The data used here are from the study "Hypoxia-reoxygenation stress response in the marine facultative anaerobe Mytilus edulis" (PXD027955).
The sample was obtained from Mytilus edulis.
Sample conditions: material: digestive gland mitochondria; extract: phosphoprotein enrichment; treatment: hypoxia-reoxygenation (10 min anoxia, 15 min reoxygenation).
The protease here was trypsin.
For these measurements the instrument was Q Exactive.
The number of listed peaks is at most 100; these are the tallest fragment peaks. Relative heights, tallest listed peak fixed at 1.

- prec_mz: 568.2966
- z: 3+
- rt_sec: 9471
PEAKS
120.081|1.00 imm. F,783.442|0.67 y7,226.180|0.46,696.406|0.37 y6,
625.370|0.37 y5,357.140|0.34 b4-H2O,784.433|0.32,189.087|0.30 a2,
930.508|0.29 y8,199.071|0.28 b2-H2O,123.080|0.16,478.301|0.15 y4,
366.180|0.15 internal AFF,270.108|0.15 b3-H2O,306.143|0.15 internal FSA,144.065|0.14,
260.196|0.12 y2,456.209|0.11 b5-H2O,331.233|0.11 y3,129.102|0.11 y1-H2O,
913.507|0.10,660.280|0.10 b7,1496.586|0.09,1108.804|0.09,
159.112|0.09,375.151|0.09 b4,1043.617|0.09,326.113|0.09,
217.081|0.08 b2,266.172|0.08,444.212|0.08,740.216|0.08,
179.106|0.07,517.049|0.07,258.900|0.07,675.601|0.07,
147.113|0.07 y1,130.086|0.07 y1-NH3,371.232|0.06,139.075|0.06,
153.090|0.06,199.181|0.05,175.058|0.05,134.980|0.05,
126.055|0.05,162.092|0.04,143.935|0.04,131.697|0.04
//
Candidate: DTASVADIFSAFFALK
Certainty: near certain
Formula: C80H119N17O24 | Mass error: +3.9 ppm | Explained intensity: 66% | Bonds covered: 11 of 15 | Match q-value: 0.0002 | Taxon: Mytilus edulis | Neutral mass: 1701.868 Da